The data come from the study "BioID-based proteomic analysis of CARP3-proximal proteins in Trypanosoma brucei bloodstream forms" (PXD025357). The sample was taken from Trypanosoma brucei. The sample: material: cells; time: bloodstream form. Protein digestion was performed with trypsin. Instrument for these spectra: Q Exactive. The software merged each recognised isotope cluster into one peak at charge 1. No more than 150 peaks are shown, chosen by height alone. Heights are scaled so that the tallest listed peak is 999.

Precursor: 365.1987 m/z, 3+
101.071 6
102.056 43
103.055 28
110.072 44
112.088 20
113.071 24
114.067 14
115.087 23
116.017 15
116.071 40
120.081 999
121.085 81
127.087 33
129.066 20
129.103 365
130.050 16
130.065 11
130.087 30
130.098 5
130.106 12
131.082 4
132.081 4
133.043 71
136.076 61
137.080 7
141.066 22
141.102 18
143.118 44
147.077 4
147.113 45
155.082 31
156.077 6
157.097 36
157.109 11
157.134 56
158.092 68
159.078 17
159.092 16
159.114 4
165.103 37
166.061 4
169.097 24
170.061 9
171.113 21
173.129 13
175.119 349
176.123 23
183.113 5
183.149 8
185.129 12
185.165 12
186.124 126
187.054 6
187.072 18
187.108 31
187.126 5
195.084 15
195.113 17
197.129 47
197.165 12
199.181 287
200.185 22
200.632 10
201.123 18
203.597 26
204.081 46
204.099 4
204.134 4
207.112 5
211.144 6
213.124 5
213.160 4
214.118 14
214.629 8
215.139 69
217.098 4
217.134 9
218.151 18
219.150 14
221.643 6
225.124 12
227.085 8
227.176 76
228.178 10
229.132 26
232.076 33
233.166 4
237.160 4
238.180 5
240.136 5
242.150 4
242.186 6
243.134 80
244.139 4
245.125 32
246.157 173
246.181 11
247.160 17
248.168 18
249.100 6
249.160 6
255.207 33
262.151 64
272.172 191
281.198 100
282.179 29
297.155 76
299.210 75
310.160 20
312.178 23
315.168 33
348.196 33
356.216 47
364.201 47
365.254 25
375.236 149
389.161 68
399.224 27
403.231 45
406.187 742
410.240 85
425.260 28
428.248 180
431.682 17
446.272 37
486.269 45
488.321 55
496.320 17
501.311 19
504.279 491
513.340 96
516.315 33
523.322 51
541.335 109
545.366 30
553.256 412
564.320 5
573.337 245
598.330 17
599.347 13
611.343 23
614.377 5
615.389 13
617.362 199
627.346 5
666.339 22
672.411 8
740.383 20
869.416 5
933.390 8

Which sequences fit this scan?
GKIEIFC[+57.0215]AR [99%]

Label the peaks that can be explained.
102.056 imm. E, 112.088 imm. R-NH3, 120.081 imm. F, 121.085 imm. F M+1, 133.043 imm. C(cam), 141.102 b3-H2O^2, 157.109 y1-H2O, 158.092 y1-NH3, 169.097 b2-NH3, 175.119 y1, 176.123 y1 M+1, 186.124 b2, 195.084 y3-NH3^2, 203.597 y3^2, 204.081 int(C[+57.0215]A-CO), 204.099 y3^2 M+1, 214.629 b4^2, 215.139 int(IE-CO), 225.124 int(IE-H2O), 229.132 y2-NH3, 232.076 int(C[+57.0215]A), 242.186 int(KI), 243.134 int(IE), 244.139 int(IE) M+1, 246.157 y2, 247.160 y2 M+1, 281.198 b3-H2O, 282.179 b3-NH3, 299.210 b3, 356.216 int(IEI), 389.161 y3-NH3, 406.187 y3, 410.240 b4-H2O, 428.248 b4, 513.340 a5, 523.322 b5-H2O, 541.335 b5, 553.256 y4, 666.339 y5